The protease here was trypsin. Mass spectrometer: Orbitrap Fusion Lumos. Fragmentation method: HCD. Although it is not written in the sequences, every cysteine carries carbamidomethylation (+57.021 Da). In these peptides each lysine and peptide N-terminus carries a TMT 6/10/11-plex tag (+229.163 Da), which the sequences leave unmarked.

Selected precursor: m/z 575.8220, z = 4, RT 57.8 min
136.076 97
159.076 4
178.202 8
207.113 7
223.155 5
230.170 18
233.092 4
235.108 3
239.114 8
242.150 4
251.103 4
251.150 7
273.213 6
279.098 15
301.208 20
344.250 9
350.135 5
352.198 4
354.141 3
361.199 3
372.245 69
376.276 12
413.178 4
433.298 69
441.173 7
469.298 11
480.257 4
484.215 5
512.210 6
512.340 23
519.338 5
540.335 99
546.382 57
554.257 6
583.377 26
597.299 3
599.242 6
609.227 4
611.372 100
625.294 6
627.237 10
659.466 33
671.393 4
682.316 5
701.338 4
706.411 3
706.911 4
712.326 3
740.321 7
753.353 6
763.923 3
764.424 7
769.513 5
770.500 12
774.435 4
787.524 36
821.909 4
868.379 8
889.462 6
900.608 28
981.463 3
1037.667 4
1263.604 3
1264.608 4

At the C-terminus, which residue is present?
Lysine, symbol K.

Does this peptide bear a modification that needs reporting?
No modification to report.

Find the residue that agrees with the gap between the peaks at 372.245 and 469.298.
It works out to 97.053, which fits proline (P) (residue mass 97.053).

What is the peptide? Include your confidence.
AAPAAYDASDTHLQILGK
ID confidence: very high

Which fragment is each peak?
136.076 (imm(Y)) | 159.076 (AS internal) | 207.113 (AY-28 internal) | 223.155 (HL-28 internal) | 230.170 (tag ion) | 235.108 (AY internal) | 239.114 (TH internal) | 242.150 (LQ internal) | 251.103 (YD-28 internal) | 251.150 (HL internal) | 273.213 (a_1) | 279.098 (YD internal) | 301.208 (b_1) | 344.250 (a_2) | 350.135 (AYD internal) | 352.198 (THL internal) | 354.141 (DTH internal) | 372.245 (b_2) | 376.276 (y_1) | 433.298 (y_2) | 441.173 (SDTH internal) | 469.298 (b_3) | 480.257 (THLQ internal) | 512.340 (a_4) | 519.338 (y_7^2) | 540.335 (b_4) | 546.382 (y_3) | 583.377 (a_5) | 611.372 (b_5) | 659.466 (y_4) | 706.411 (y_11^2) | 706.911 (y_11^2+i) | 763.923 (y_12^2) | 770.500 (y_5-17) | 774.435 (b_6) | 787.524 (y_5) | 889.462 (b_7) | 900.608 (y_6) | 1037.667 (y_7) | 1263.604 (b_11) | 1264.608 (b_11+i)

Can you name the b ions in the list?
b1, b2, b3, b4, b5, b6, b7 and b11.

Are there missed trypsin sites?
Missed cleavages: none.

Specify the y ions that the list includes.
y1, y2, y3, y4, y5, y6, y7, y11 and y12.

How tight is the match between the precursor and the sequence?
The error is +0.5 ppm, given a calculated m/z of 575.8217.